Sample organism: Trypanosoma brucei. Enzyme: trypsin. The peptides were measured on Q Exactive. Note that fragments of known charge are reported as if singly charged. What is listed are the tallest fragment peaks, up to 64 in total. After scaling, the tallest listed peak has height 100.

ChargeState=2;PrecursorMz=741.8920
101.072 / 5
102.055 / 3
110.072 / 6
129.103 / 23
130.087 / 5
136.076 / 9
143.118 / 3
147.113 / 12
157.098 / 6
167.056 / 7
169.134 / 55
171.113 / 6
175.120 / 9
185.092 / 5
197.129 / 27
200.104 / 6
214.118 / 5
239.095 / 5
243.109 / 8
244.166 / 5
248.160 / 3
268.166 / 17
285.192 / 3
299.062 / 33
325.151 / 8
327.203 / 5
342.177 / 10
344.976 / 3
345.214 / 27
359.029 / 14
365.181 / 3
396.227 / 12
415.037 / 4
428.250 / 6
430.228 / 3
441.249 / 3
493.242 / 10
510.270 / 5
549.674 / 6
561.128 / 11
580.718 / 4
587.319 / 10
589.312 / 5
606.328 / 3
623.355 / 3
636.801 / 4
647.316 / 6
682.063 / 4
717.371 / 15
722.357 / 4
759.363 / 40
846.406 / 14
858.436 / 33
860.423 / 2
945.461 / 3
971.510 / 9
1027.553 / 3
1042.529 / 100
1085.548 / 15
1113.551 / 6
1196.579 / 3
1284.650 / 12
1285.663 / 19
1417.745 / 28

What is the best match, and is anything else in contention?
GVVNAPVEGATQGGAR, probability 0.90

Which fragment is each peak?
y1: 175.120
y6: 589.312
y8: 717.371
y9: 846.406
y10: 945.461
y11: 1042.529
y12: 1113.551
b2: 157.098
b5: 441.249
a2: 129.103
int QGG: 243.109
int APV: 268.166
immonium Q: 101.072
immonium E: 102.055

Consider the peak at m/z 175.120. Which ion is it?
m/z 175.120, ion y1, the last residue (R), charge 1+.

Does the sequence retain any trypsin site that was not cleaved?
Missed cleavages: none.

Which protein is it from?
Peroxin/Ferlin domain-containing protein (Tb08.26E13.190, Q57X24), residues 4468 to 4483.